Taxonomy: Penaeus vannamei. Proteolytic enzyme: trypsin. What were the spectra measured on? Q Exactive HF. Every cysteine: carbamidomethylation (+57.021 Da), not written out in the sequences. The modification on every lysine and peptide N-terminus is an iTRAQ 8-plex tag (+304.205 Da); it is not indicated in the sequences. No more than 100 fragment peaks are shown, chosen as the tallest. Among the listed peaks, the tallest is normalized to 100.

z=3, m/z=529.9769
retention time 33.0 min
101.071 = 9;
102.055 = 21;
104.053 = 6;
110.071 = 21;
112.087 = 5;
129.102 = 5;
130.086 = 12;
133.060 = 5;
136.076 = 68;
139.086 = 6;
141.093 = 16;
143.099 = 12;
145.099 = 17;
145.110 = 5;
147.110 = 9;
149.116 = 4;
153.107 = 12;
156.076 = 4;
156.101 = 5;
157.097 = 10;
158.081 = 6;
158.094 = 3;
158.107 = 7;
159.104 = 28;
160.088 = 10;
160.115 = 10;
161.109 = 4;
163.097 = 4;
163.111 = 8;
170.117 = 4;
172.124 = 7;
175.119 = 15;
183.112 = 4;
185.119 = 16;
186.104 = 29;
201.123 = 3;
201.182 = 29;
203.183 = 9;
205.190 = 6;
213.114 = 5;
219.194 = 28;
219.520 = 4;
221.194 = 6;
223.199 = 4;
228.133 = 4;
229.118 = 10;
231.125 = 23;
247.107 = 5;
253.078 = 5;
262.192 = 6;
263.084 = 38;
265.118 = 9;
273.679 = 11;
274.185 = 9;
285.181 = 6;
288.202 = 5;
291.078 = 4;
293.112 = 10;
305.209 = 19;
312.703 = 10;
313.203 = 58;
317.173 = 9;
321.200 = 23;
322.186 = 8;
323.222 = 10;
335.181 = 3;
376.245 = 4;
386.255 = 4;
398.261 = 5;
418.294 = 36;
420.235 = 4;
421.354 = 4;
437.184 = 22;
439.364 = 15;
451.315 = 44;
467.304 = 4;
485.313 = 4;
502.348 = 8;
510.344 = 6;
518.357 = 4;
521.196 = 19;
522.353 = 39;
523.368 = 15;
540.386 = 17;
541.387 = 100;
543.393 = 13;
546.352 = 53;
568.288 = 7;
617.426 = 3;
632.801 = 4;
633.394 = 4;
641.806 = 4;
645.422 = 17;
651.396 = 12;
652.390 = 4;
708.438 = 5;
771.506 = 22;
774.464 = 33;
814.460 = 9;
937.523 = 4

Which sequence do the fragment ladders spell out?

The precursor has m/z 529.9769 and charge 3+, which gives a neutral mass of 1586.909 Da.

Stepping through the y ions from the C-terminus, beginning from water plus a proton (19.018):
y1 451.315: +432.297 = K(+304.21)
y2 522.353: +71.038 = A
y3 651.396: +129.043 = E
y4 814.460: +163.064 = Y
Last y ion to MH+: 773.46 = a gap, not read here

Series: b; read from: N-terminus; start: a proton (1.007):
b1 418.294: +417.287 = L/I with the terminal +304.21
b2 546.352: +128.058 = Q
b3 645.422: +99.070 = V
b4 774.464: +129.042 = E
b5 937.523: +163.059 = Y
The whole peptide (MH+ - H2O) lies 632.38 above the last b ion, matching a gap, not read here

So the match is LQVEYEAK, and its mass works out to 1586.913 Da. Caveat: nothing in these steps tells L from I.

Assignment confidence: very high
Matched peaks:
* 451.315 = y1
* 522.353 = y2
* 651.396 = y3
* 814.460 = y4
* 418.294 = b1
* 546.352 = b2
* 645.422 = b3
* 774.464 = b4
* 937.523 = b5
* 518.357 = a2
* 617.426 = a3
* 101.071 = immonium Q
* 102.055 = immonium E
* 136.076 = immonium Y
* 305.209 = tag ion